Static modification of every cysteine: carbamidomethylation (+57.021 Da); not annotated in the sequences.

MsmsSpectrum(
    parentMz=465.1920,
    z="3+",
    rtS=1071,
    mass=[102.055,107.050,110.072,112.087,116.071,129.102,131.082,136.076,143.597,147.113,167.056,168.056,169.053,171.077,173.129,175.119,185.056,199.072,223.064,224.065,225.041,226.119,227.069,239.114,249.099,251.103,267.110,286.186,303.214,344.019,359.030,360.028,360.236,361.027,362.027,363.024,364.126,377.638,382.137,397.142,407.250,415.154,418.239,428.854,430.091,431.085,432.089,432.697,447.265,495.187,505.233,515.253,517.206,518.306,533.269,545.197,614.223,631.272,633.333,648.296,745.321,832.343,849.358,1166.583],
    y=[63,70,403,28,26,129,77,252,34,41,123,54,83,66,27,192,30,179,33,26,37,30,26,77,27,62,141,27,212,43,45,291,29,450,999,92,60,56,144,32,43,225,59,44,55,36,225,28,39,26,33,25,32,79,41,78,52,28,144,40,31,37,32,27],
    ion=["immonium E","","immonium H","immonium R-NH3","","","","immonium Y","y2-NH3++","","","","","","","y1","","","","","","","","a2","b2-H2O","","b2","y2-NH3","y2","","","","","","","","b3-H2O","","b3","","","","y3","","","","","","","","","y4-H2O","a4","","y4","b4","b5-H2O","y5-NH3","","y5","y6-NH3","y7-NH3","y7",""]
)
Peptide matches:
* HEDYSNDDDKR (99%)
Modifications: none
Chemical formula: C55H80N18O25
Calculated monoisotopic mass: 1392.5542 Da
Matched intensity: 34%
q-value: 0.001
Measured neutral mass: 1392.554 Da
Order not shown by the fragments: H1-E2, S5-N6

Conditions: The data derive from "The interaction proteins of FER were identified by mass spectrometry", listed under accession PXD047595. Organism of origin: Arabidopsis thaliana. Conditions of this sample: genotype: FER-GFP transgenic; treatment: FER-GFP pull-down. Proteolytic enzyme: trypsin. Fragmentation was carried out by HCD, with Q Exactive Plus as the instrument.